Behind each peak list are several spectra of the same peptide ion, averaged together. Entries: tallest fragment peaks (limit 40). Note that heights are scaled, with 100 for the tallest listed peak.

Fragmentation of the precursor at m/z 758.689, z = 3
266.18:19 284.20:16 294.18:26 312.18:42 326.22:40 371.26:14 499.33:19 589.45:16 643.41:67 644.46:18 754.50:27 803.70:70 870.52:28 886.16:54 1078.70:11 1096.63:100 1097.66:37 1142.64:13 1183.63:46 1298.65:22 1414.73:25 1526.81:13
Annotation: y5 at 499.33; y7 at 643.41; y9 at 870.52; y11 at 1096.63; y12 at 1183.63; y13 at 1298.65; y15 at 1526.81; y17^2 at 886.16; b6^2 at 326.22; b3-H2O at 312.18; y7+i at 644.46; y11+i at 1097.66
Best match: ESLSSFPIDDSPENISGHGTGK
Confidence in the match: fairly high
Next best: none
Molecular formula: C96H148N26O38 | Monoisotopic mass: 2273.0448 Da | Intensity explained: 67% | Bonds covered: 9 of 21

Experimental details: Sample origin: Zea mays. Fragmented using HCD. Fragments were measured at unit resolution, so match them within 0.5 m/z.